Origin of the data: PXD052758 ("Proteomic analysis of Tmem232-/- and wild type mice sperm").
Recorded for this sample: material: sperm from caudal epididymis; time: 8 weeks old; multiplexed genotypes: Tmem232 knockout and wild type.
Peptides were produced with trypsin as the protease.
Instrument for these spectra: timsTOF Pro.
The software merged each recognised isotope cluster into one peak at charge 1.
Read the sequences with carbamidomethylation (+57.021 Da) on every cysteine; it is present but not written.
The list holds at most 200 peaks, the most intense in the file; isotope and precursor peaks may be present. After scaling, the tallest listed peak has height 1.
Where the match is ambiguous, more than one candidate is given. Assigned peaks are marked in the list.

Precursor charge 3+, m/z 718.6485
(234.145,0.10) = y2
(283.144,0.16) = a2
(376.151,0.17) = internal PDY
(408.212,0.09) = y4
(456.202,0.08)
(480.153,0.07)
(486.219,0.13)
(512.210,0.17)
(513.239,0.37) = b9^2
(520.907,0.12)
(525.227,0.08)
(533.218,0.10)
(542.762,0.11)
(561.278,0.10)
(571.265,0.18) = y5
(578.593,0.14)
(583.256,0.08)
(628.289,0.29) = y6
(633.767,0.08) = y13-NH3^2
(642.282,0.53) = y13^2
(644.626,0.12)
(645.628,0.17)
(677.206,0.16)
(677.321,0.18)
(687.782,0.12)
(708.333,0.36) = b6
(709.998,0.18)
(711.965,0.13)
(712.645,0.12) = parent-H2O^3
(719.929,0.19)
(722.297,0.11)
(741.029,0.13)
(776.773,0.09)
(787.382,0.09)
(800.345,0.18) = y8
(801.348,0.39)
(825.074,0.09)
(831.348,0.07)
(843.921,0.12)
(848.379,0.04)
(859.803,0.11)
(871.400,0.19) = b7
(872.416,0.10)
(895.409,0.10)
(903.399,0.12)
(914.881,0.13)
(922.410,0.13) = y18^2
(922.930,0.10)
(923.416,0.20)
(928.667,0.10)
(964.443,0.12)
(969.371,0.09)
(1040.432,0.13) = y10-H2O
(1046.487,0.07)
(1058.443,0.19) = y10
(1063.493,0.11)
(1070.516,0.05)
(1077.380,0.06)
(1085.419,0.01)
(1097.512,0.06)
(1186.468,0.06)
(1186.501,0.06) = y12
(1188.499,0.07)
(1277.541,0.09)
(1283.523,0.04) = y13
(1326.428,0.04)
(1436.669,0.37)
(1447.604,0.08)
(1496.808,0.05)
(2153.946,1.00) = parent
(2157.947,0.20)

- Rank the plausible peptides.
  - FYGKPDYPGAEEGDGYSSSK - near certain

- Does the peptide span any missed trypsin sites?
  No, none.